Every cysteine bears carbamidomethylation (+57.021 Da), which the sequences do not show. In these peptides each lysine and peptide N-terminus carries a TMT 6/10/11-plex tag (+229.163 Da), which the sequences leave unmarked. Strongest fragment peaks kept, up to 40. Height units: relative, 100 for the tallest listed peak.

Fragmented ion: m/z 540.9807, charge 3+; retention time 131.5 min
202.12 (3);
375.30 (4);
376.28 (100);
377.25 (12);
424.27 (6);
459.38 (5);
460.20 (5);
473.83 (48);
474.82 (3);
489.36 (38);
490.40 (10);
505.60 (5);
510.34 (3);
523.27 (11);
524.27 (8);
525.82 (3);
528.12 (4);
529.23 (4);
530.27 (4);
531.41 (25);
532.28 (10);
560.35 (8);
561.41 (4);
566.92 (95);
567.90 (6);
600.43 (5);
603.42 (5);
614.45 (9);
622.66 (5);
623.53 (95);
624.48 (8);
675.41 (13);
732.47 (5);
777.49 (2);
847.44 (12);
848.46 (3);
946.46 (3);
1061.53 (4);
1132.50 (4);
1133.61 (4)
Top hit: M(+15.99)LIEDVDALK [99%]
Modifications: oxidation on M1
Theoretical neutral mass: 1619.9210 Da
Precursor error: -0.4 ppm
Backbone bonds with an ion: 7 of 9
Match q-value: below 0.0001
From protein: RNA-binding protein 27 (RBM27, Q9P2N5)
Observed mass: 1619.920 Da
Fragment matches:
202.12 (3) "n/a";
375.30 (4) "n/a";
376.28 (100) "y1";
377.25 (12) "n/a";
424.27 (6) "b5^2+";
459.38 (5) "n/a";
460.20 (5) "n/a";
473.83 (48) "b6^2+";
474.82 (3) "n/a";
489.36 (38) "y2";
490.40 (10) "y2 isotope";
505.60 (5) "n/a";
510.34 (3) "n/a";
523.27 (11) "n/a";
524.27 (8) "n/a";
525.82 (3) "n/a";
528.12 (4) "n/a";
529.23 (4) "n/a";
530.27 (4) "n/a";
531.41 (25) "b7^2+";
532.28 (10) "n/a";
560.35 (8) "y3";
561.41 (4) "y3 isotope";
566.92 (95) "n/a";
567.90 (6) "n/a";
600.43 (5) "n/a";
603.42 (5) "b3";
614.45 (9) "b9-18^2+ or y9-17^2+";
622.66 (5) "n/a";
623.53 (95) "b9^2+";
624.48 (8) "n/a";
675.41 (13) "y4";
732.47 (5) "b4";
777.49 (2) "n/a";
847.44 (12) "b5";
848.46 (3) "b5 isotope";
946.46 (3) "b6";
1061.53 (4) "b7";
1132.50 (4) "b8";
1133.61 (4) "n/a"

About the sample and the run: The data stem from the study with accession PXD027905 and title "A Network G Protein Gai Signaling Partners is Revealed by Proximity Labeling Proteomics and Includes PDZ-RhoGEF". This one is from Homo sapiens. Proteolytic enzyme: trypsin. Mass spectrometer Orbitrap Fusion, fragmentation CID. Fragment masses are of low resolution, good to about 0.5 m/z.